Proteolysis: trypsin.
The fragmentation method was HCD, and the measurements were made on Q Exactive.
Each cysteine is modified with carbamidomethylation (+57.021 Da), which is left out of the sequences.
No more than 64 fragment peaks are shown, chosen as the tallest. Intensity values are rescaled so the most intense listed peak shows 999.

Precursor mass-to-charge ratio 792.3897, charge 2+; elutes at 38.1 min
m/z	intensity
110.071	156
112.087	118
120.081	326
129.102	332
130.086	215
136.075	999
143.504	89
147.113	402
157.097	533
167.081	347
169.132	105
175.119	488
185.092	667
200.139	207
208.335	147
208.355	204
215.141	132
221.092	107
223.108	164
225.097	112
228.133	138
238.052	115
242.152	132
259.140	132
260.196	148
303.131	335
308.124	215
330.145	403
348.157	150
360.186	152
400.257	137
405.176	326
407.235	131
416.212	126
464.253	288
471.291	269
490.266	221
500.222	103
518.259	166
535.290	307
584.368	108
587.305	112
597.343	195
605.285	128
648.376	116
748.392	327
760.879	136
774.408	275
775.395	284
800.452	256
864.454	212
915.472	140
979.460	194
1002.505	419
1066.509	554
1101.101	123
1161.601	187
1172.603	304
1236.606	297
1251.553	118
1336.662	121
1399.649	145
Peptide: PSYGLSDSEIAGM(ox)IK (prob. 99%)
Modified residues: oxidation on M13
Molecular formula: C68H110N16O25S
Precursor mass error: +6.3 ppm
Cleavages seen: 12 of 14
Neutral mass: 1582.765 Da
Marked peaks:
110.071	156	unknown
112.087	118	unknown
120.081	326	unknown
129.102	332	y1-H2O
130.086	215	y1-NH3
136.075	999	Y immonium
143.504	89	unknown
147.113	402	y1
157.097	533	a2
167.081	347	b2-H2O
169.132	105	unknown
175.119	488	unknown
185.092	667	b2
200.139	207	unknown
208.335	147	unknown
208.355	204	unknown
215.141	132	unknown
221.092	107	internal YG
223.108	164	unknown
225.097	112	unknown
228.133	138	unknown
238.052	115	unknown
242.152	132	internal IAG
259.140	132	unknown
260.196	148	y2
303.131	335	unknown
308.124	215	internal SYG
330.145	403	b3-H2O
348.157	150	b3
360.186	152	unknown
400.257	137	y4-CH4SO
405.176	326	b4
407.235	131	y3
416.212	126	unknown
464.253	288	y4
471.291	269	y5-CH4SO
490.266	221	a5
500.222	103	unknown
518.259	166	b5
535.290	307	y5
584.368	108	unknown
587.305	112	unknown
597.343	195	unknown
605.285	128	b6
648.376	116	y6
748.392	327	unknown
760.879	136	unknown
774.408	275	unknown
775.395	284	unknown
800.452	256	y8-CH4SO
864.454	212	y8
915.472	140	y9-CH4SO
979.460	194	y9
1002.505	419	y10-CH4SO
1066.509	554	y10
1101.101	123	unknown
1161.601	187	unknown
1172.603	304	unknown
1236.606	297	y12
1251.553	118	unknown
1336.662	121	unknown
1399.649	145	unknown